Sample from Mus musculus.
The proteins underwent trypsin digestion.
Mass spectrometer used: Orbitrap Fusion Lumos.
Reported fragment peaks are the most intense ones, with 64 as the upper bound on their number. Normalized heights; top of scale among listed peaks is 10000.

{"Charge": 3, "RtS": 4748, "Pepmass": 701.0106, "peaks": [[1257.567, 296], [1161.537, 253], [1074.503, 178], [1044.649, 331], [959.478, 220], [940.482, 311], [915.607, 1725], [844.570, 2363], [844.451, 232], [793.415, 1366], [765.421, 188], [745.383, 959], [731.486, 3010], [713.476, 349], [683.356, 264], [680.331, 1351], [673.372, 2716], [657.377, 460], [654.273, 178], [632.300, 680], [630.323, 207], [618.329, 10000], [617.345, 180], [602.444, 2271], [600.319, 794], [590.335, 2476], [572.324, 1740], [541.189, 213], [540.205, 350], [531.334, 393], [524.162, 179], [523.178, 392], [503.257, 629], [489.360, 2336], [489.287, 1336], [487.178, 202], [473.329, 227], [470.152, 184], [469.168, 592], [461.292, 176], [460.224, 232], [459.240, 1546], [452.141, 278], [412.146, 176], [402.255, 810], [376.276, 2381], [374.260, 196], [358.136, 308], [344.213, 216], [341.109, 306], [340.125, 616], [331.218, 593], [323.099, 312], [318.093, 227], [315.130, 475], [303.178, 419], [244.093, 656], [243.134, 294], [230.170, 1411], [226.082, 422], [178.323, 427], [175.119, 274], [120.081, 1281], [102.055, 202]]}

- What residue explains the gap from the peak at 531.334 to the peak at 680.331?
  Peak-to-peak difference 148.997; matches cysteine (C) with methylthio (MMTS) blocking, residue mass 148.997.

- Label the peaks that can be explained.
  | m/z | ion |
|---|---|
| 102.055 | E immonium |
| 120.081 | F immonium |
| 175.119 | y1 |
| 230.170 | intact tag |
| 303.178 | y2 |
| 503.257 | y4 |
| 531.334 | b3 |
| 632.300 | y5 |
| 680.331 | b4 |
| 745.383 | y6 |
| 765.421 | a5 |
| 793.415 | b5 |
| 844.451 | y7 |
| 940.482 | b6 |
| 959.478 | y8 |
| 1074.503 | y9 |
| 1161.537 | y10 |
| 1257.567 | b9 |

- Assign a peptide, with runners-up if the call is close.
  [+229.1629]-SLTC[+45.9877]LFSDDVLEAEQR
Confidence in the match: 0.99

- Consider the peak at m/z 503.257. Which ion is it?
  Assignment for m/z 503.257: y4, i.e. the last 4 residues (AEQR), charge 1+.

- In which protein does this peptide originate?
  Myomesin-3 (Myom3, A2ABU4), residues 289 to 304.

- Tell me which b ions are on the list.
  b3, b4, b5, b6 and b9.

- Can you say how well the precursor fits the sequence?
  The mass error is +1.4 ppm, as the calculated m/z is 701.0096.